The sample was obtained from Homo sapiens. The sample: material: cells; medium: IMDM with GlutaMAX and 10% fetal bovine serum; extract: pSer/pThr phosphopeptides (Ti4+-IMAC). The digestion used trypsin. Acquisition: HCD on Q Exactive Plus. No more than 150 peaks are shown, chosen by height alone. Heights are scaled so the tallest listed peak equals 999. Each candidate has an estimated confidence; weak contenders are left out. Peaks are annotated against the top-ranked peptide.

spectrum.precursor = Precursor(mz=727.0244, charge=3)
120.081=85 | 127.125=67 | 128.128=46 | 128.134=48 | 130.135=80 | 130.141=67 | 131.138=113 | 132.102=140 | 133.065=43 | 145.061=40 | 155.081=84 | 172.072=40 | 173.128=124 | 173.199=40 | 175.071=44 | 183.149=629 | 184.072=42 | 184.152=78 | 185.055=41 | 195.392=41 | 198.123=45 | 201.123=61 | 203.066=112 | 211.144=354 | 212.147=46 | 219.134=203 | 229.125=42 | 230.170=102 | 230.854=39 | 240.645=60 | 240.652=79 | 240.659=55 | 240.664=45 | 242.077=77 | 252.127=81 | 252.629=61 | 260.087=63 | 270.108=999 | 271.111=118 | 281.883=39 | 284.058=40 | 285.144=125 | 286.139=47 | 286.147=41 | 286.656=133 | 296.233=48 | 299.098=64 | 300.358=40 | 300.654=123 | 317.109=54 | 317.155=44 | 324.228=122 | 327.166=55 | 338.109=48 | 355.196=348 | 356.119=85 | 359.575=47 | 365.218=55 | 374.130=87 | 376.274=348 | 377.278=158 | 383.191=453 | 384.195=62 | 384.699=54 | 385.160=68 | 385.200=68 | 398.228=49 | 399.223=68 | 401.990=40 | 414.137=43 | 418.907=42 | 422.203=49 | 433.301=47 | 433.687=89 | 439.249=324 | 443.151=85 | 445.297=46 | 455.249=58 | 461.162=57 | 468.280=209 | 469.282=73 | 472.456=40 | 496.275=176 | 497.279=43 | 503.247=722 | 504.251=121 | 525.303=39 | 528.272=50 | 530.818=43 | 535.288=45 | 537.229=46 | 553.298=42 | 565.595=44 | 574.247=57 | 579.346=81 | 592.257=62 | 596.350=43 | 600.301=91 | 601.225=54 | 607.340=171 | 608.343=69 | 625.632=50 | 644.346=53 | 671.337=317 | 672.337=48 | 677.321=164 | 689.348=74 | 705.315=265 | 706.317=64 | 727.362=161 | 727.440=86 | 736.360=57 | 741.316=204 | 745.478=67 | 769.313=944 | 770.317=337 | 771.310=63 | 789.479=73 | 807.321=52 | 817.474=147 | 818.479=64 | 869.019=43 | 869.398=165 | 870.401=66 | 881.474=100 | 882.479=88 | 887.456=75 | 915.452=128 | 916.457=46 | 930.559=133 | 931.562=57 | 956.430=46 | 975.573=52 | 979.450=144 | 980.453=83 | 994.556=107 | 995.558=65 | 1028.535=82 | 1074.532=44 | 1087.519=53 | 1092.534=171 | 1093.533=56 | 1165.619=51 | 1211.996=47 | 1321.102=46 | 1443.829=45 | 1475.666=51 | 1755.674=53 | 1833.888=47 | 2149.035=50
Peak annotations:
y(1) +I	132.102
y(2) +S	219.134
y(7)	592.257
y(12)	1087.519
b(3) +[TMT6plex]-M[Oxidation]GS[Phospho]	601.225
b(5) +PA	769.313
b(7) +PL	979.450
b(8) +L	1092.534
y(2)-H2O	201.123
y(7)-H2O	574.247
b(3)-H3PO4	503.247
b(3)-CH4SO	537.229
b(4)-H3PO4	600.301
b(5)-H3PO4	671.337
b(5)-CH4SO	705.315
b(7)-H3PO4	881.474
b(7)-CH4SO	915.452
b(8)-H3PO4	994.556
b(8)-CH4SO	1028.535
b(8)-H2O	1074.532
a(5)	741.316
GGG internal	172.072
GSD-H2O internal	242.077
GSD internal	260.087
PGD internal	270.108
GDL internal	286.139
GGSD internal	317.109
PLL internal	324.228
LPGD internal	383.191
GDLL internal	399.223
PGDLL internal	496.275
PGDLLG internal	553.298
tag ion	230.170
tag reporter	127.125
tag reporter	128.128
tag reporter	128.134
tag reporter	130.135
tag reporter	130.141
tag reporter	131.138
PGD internal isotope	271.111
LPGD internal isotope	384.195
PGDLL internal isotope	497.279
b(3)-H3PO4 isotope	504.251
b(5)-H3PO4 isotope	672.337
b(5)-CH4SO isotope	706.317
b(5) isotope	770.317
b(7)-H3PO4 isotope	882.479
b(7)-CH4SO isotope	916.457
b(7) isotope	980.453
b(8)-H3PO4 isotope	995.558
b(8) isotope	1093.533
Putative peptide: [TMT6plex]-M[Oxidation]GS[Phospho]PAPLLPGDLLGGGSDSI
Match confidence: 90%
Chemical formula: C88[13C]4H153N21[15N]O34PS | Species: Homo sapiens | Order taken from the database: M1-S3, P4-A5, P6-L7, P9-L13, G14-D18